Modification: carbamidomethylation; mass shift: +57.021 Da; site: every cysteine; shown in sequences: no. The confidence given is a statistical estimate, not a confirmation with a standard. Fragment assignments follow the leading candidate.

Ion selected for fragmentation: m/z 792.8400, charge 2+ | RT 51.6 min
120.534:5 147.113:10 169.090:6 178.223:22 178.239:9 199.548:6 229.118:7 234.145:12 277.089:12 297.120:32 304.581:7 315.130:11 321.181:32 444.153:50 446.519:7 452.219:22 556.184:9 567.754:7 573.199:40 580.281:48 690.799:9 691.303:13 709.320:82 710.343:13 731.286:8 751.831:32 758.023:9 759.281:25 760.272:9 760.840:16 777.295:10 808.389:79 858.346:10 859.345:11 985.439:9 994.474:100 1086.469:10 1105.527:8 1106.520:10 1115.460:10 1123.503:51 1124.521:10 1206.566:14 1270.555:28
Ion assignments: 147.113 (y1+); 229.118 (int. VE); 234.145 (y2+); 297.120 (b3-H2O+); 315.130 (b3+); 321.181 (y3+); 444.153 (b4-H2O+); 452.219 (y4+); 573.199 (b5-H2O+); 580.281 (y6+); 690.799 (y12-H2O++); 691.303 (y7-H2O+); 709.320 (y7+); 759.281 (b6-H2O+); 760.272 (b6-NH3+); 760.840 (precursor-CH4SO++); 777.295 (b6+); 808.389 (y8+); 858.346 (b7-H2O+); 859.345 (b7-NH3+); 994.474 (y9+); 1115.460 (b10-H2O+); 1123.503 (y10+); 1270.555 (y11+)
Sequence: EGQM(ox)EWVEGAMSSK
Estimated confidence: high
Mods: oxidation on M4 | Chemical formula: C65H101N17O25S2 | Calculated monoisotopic mass: 1583.6596 Da | Intensity explained: 77% | Order not fixed by the main ion series: E1-Q3, G9-A10

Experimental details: Protease: trypsin. MS/MS on Orbitrap Fusion Lumos, fragmentation by HCD.